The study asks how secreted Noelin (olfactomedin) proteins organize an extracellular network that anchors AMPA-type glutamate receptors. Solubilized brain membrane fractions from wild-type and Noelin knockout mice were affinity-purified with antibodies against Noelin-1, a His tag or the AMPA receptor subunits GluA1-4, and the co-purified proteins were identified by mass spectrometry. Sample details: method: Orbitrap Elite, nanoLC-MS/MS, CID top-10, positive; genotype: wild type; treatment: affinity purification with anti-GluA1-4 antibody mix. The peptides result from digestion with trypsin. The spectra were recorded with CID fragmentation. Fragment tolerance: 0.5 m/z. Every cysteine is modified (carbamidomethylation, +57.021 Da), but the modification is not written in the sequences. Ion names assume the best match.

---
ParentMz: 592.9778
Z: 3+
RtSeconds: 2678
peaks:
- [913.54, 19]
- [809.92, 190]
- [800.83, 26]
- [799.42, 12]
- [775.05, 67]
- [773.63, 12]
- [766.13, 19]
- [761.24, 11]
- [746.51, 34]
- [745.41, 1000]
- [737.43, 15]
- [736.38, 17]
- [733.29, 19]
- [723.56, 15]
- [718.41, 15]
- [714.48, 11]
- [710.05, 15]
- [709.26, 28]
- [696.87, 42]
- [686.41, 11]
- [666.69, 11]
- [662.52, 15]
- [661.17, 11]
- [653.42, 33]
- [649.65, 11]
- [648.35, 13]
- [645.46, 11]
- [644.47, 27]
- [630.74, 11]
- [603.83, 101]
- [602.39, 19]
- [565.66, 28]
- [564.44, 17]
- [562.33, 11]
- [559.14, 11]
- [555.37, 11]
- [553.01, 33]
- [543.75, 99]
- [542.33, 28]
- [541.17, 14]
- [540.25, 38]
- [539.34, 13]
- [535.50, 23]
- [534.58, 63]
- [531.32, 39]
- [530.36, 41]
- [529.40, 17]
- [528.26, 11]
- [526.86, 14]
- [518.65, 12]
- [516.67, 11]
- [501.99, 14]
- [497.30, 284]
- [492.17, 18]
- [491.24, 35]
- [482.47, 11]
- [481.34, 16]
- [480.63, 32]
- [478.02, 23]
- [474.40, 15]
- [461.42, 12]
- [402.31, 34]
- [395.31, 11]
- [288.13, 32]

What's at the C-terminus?
R = arginine.

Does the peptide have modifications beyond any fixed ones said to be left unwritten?
Negative.

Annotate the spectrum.
288.13 b3 | 402.31 y4 | 497.30 y14 3+ | 530.36 y10 2+ | 603.83 y11 2+ | 644.47 y12-H2O 2+ | 653.42 y12 2+ | 696.87 y13 2+ | 745.41 y14 2+ | 809.92 y15 2+

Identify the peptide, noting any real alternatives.
SAEPSVFVRTTAEGVAR
Match confidence: 99%

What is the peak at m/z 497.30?
m/z 497.30 is due to y14 3+, that is, the last 14 residues (PSVFVRTTAEGVAR), charge 3+.